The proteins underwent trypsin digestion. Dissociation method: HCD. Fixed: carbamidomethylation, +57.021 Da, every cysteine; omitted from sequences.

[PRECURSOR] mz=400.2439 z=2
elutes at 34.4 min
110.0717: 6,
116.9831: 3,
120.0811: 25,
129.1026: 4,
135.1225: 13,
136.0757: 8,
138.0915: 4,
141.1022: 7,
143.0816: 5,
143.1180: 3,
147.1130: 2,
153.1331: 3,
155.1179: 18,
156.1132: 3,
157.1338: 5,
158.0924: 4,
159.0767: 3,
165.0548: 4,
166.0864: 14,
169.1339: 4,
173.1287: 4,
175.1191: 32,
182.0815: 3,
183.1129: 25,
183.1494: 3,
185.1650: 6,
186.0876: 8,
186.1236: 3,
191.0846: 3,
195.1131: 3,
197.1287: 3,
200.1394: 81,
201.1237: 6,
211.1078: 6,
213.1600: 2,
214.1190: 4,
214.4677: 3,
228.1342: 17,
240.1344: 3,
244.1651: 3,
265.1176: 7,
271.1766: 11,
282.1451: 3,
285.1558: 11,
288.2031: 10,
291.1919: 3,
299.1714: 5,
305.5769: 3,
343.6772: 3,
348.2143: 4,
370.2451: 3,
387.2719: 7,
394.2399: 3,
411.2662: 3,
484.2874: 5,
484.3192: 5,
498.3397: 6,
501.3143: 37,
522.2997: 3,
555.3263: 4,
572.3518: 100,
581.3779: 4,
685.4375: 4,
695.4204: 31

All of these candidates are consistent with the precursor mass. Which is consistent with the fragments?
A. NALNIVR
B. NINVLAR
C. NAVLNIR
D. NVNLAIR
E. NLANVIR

Best fit: E

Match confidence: 99%
Fragment annotation: 175.1191 (y1 +R), 288.2031 (y2 +I), 387.2719 (y3 +V), 501.3143 (y4 +N), 572.3518 (y5 +A), 685.4375 (y6 +L), 228.1342 (b2 +NL), 299.1714 (b3 +A), 158.0924 (y1-NH3), 370.2451 (y3-NH3), 484.2874 (y4-NH3), 555.3263 (y5-NH3), 211.1078 (b2-NH3), 282.1451 (b3-NH3), 200.1394 (a2), 271.1766 (a3), 185.1650 (int VI-CO), 186.0876 (int AN), 186.1236 (int NV-CO), 213.1600 (int VI), 214.1190 (int NV), 285.1558 (int ANV)